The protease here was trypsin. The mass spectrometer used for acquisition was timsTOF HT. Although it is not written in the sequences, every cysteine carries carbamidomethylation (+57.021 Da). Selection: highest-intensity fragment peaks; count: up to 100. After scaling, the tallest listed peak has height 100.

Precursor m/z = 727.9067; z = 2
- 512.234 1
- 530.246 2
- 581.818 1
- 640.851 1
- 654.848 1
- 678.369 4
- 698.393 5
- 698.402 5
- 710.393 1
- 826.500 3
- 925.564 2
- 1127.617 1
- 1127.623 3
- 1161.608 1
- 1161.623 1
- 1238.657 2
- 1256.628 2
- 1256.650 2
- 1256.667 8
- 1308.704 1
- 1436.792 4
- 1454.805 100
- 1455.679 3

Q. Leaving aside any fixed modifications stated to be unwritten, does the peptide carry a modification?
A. None.

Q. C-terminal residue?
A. K = lysine.

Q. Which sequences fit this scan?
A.
* VVESDVKPGLHFK [99%]

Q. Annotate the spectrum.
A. 698.402 = y6, 826.500 = y7, 925.564 = y8, 1127.623 = y10, 1256.667 = y11, 678.369 = y12^2, 530.246 = b5, 1161.623 = b11, 1308.704 = b12, 654.848 = b12^2, 1238.657 = y11-H2O, 512.234 = b5-H2O, 1454.805 = prec

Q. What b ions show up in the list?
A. b5, b11 and b12.

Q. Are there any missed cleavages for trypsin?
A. There are none.